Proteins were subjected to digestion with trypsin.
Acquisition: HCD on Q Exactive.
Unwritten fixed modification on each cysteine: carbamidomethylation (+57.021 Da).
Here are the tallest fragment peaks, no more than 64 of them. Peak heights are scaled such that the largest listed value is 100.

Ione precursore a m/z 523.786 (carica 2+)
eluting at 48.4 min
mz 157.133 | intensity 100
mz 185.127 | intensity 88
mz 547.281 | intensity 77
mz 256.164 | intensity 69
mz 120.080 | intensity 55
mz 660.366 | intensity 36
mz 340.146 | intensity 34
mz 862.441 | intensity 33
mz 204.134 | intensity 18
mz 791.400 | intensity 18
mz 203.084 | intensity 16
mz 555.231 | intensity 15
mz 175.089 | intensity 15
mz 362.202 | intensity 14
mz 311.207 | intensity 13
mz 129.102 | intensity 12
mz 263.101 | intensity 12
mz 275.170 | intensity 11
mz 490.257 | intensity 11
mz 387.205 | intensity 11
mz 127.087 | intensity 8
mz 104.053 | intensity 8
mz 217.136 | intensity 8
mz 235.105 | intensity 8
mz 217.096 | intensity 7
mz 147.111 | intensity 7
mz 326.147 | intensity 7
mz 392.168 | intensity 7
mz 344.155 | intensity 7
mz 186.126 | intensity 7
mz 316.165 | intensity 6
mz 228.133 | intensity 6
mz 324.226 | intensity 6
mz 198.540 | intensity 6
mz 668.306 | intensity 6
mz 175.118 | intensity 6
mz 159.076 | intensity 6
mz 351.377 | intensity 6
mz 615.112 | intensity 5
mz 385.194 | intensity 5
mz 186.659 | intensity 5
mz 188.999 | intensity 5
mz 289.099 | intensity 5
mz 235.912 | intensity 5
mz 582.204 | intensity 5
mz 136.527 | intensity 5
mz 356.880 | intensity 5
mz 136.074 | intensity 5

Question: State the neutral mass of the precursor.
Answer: The m/z less the proton mass (1.00728), all multiplied by 2, is 1045.557 Da.

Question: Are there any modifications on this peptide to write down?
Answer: No, none.

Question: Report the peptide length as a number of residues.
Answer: A total of 12 residues.

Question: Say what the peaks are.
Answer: 147.11: y1 +K; 204.13: y2 +G; 275.17: y3 +A; 362.20: y4 +S; 490.26: y6 +GA; 547.28: y7 +G; 660.37: y8 +I; 791.40: y9 +M; 862.44: y10 +A; 185.13: b2 +AL; 256.16: b3 +A; 387.21: b4 +M; 129.10: y1-18; 157.13: a2; 159.08: int AS; 175.09: int AM-28; 203.08: int AM; 228.13: int IGG; 316.17: int LAM; 104.05: M immonium

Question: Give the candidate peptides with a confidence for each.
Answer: ALAMIGGASAGK
Reliability: near certain, 99%

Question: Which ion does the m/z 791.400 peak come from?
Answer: The peak at m/z 791.400 belongs to y9, i.e. the last 9 residues (MIGGASAGK), charge 1+.

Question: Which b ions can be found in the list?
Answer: b2, b3 and b4.